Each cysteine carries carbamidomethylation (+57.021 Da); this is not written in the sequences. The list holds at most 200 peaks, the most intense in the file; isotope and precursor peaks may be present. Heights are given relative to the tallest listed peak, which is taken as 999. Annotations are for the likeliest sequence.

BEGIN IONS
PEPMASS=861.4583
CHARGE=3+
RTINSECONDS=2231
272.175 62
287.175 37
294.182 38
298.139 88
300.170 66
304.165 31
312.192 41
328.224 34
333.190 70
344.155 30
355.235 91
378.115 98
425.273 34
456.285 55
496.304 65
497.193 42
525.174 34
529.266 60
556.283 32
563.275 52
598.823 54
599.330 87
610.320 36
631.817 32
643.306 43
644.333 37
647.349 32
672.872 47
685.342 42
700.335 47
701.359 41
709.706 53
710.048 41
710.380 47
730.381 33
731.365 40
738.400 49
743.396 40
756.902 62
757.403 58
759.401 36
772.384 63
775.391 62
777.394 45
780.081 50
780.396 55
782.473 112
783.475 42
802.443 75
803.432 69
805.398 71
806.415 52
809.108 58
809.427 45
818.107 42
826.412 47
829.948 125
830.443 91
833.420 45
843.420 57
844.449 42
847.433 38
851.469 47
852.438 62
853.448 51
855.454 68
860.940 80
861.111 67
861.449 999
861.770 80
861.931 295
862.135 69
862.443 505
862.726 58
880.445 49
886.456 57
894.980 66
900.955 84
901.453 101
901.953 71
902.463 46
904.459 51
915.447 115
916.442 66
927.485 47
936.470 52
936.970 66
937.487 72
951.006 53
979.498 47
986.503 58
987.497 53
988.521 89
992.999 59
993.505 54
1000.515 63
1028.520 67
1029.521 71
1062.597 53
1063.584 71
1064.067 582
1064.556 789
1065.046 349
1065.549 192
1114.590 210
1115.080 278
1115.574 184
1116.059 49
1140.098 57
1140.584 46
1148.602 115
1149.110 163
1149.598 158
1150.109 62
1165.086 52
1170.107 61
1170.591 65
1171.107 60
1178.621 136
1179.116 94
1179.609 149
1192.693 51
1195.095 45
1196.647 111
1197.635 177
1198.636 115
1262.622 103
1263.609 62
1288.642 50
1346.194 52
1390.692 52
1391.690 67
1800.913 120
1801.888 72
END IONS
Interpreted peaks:
333.190 y2 +WK
563.275 y4 +TE
700.335 y5 +H
915.447 y7 +SQ
1028.520 y8 +L
1262.622 y10 +SF
631.817 y10++
1390.692 y11 +Q
852.438 y14++ +EAL
1800.913 y15 +P
900.955 y15++
936.470 y16++ +A
992.999 y17++ +L
1148.602 y20++ +PTL
287.175 b3 +ASK
782.473 b8
1192.693 b12
843.420 y14-H2O++
1140.098 y20-NH3++
1062.597 b11-NH3
855.454 prec-H2O+++
294.182 int PTL-H2O
298.139 int APE
312.192 int PTL
328.224 int TLL
783.475 b8 isotope
901.453 y15++ isotope
901.953 y15++ 2nd isotope
902.463 y15++ 3rd isotope
936.970 y16++ isotope
993.505 y17++ isotope
1029.521 y8 isotope
1149.110 y20++ isotope
1391.690 y11 isotope
Proposed sequence: ASKPTLLAPEALQSFLSQHTEWK, confident, 99%
Modified residues: none; Elemental formula: C118H184N30O35; Calculated mass: 2581.3540 Da; Intensity explained: 19%; Bonds covered: 12 of 22; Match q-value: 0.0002; Protein's organism: Myxococcus xanthus; Observed mass: 2581.353 Da

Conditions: The sample comes from Myxococcus xanthus. Conditions of this sample: material: cells; treatment: biotin 100 µM and cephalexin 35 µg/ml; time: 4 h; medium: 1% CTT liquid medium; extract: streptavidin enrichment of biotinylated proteins, on-bead tryptic digest. Proteolytic enzyme: trypsin. Note that the data were acquired on Orbitrap Exploris 480 with HCD fragmentation.